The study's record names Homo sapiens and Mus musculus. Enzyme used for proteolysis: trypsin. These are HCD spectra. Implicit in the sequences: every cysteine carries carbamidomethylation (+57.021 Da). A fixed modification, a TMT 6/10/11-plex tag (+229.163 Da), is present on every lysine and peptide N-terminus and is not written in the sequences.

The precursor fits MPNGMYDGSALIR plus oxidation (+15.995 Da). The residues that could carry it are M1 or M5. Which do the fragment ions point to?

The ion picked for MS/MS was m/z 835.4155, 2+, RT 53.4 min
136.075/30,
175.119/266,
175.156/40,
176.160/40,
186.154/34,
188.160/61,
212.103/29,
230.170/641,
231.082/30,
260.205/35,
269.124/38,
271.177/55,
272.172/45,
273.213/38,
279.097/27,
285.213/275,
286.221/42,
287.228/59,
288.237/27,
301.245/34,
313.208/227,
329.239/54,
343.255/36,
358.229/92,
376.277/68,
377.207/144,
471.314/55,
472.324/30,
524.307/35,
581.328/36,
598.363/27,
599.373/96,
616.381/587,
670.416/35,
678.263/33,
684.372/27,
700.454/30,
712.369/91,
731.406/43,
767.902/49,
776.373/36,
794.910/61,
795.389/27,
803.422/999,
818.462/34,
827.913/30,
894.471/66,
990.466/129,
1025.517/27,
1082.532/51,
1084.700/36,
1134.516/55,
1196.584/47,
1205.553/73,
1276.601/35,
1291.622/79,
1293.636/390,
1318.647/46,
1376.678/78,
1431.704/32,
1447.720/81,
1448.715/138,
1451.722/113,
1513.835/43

ion(s): b1+ at 377.207, y10+ at 1082.532 and y12+ at 1293.636 | fits: M1 | does not fit: M5. The location is M1: M(ox)PNGMYDGSALIR.

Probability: 0.99
Peak labels: imm(Y) at 136.075; y1+ at 175.119; tag ion at 230.170; int. PNG at 269.124; y2-NH3+ at 271.177; b1+ at 377.207; y4+ at 472.324; b3-CH4SO+ at 524.307; b4-CH4SO+ at 581.328; y6-H2O+ at 598.363; y6+ at 616.381; b5-CH4SO+ at 712.369; y7+ at 731.406; b5+ at 776.373; parent-CH4SO++ at 803.422; y8+ at 894.471; b7-CH4SO+ at 990.466; y9+ at 1025.517; y10+ at 1082.532; b9-CH4SO+ at 1134.516; y11+ at 1196.584; b10-CH4SO+ at 1205.553; y12-NH3+ at 1276.601; y12+ at 1293.636